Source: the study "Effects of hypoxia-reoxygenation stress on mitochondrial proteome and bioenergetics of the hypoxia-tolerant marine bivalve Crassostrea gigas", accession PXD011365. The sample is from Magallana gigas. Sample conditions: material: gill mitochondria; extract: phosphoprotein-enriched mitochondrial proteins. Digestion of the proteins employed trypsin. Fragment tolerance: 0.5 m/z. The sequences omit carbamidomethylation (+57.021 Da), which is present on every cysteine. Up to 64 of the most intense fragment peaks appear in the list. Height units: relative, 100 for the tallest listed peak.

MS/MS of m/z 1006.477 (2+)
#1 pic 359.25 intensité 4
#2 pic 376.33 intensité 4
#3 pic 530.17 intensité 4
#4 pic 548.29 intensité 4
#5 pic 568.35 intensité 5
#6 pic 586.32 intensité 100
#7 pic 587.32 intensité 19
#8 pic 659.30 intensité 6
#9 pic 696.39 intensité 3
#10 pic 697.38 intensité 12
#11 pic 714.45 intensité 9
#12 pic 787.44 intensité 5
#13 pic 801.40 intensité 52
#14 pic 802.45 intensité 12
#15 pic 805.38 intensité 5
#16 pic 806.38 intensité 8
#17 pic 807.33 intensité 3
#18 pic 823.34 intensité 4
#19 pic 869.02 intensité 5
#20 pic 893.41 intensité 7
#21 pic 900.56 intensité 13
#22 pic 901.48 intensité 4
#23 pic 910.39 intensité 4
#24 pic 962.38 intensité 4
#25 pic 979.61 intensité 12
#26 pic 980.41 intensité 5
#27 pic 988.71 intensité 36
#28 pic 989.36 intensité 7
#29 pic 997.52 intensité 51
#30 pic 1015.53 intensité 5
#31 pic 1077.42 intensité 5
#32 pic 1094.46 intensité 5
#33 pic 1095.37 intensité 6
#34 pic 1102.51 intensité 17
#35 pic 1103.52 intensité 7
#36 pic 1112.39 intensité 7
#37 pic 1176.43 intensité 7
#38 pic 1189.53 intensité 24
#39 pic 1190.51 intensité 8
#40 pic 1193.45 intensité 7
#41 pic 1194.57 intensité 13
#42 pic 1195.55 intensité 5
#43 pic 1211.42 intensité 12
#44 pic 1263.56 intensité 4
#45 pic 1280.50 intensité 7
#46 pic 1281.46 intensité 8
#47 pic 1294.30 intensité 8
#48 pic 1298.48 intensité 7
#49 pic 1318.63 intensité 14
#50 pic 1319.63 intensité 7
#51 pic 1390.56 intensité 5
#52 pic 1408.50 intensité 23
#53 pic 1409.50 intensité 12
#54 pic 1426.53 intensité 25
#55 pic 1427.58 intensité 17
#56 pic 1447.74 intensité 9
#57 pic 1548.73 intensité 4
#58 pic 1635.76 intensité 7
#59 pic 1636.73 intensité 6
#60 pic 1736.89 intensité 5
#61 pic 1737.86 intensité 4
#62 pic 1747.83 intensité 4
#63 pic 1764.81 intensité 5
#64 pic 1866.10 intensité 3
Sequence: QFTSTEESSDVSQPLQTK (0.99)
Molecular formula: C84H134N22O35; Cleavages seen: 14 of 17; Measured neutral mass: 2010.939 Da
Fragment matches: 376.33 = y3 | 586.32 = y5 | 714.45 = y6 | 801.40 = y7 | 900.56 = y8 | 1015.53 = y9 | 1102.51 = y10 | 1189.53 = y11 | 1318.63 = y12 | 1447.74 = y13 | 1548.73 = y14 | 1635.76 = y15 | 1736.89 = y16 | 869.02 = y16^2 | 823.34 = b7 | 910.39 = b8 | 1112.39 = b10 | 1211.42 = b11 | 1298.48 = b12 | 1426.53 = b13 | 1636.73 = b15 | 1764.81 = b16 | 568.35 = y5-H2O | 696.39 = y6-H2O | 697.38 = y6-NH3 | 548.29 = b5-NH3 | 805.38 = b7-H2O | 806.38 = b7-NH3 | 893.41 = b8-NH3 | 1094.46 = b10-H2O | 1095.37 = b10-NH3 | 1193.45 = b11-H2O | 1194.57 = b11-NH3 | 1280.50 = b12-H2O | 1281.46 = b12-NH3 | 1408.50 = b13-H2O | 1747.83 = b16-NH3 | 997.52 = prec-H2O^2 | 587.32 = y5 isotope | 802.45 = y7 isotope | 807.33 = b7-NH3 isotope | 901.48 = y8 isotope | 1103.52 = y10 isotope | 1190.51 = y11 isotope | 1195.55 = b11-NH3 isotope | 1319.63 = y12 isotope | 1409.50 = b13-H2O isotope | 1427.58 = b13 isotope | 1737.86 = y16 isotope